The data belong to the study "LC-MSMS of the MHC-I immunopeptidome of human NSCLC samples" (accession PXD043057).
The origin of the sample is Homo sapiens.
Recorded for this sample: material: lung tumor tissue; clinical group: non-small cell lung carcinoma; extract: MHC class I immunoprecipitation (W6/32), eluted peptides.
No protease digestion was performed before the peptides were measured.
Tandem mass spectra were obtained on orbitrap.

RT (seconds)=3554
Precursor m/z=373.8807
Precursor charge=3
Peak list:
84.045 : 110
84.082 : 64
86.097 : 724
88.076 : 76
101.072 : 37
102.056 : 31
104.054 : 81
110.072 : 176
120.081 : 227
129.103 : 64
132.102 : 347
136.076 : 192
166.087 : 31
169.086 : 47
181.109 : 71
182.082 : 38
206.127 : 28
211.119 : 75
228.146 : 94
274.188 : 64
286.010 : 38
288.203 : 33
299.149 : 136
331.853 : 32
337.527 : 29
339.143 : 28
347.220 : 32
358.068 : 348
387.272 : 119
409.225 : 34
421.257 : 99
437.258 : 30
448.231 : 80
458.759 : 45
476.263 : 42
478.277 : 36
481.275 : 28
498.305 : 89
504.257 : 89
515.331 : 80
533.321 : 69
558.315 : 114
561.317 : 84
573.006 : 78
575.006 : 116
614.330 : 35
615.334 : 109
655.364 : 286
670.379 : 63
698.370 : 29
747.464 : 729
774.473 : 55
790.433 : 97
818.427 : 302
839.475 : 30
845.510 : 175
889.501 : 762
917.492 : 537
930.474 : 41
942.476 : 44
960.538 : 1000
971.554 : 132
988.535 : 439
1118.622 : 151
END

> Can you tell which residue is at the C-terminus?
L/I = leucine or isoleucine.

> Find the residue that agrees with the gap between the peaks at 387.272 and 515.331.
A difference of 128.059 is observed; it matches glutamine (Q), residue mass 128.059.

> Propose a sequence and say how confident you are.
ARFETQVRL [confident, 99%]

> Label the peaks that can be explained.
84.045,imm. E-H2O
86.097,imm. L/I
101.072,imm. Q
102.056,imm. E
120.081,imm. F
132.102,y1
211.119,b2-NH3
228.146,b2
288.203,y2
347.220,a3
387.272,y3
476.263,a4
498.305,y4-NH3
504.257,b4
515.331,y4
960.538,a8
988.535,b8

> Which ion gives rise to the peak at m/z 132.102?
You are looking at y1 at m/z 132.102, which corresponds to the last residue (L), charge 1+.

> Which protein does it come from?
Golgin subfamily B member 1 (GOLGB1, Q14789), residues 224 to 232.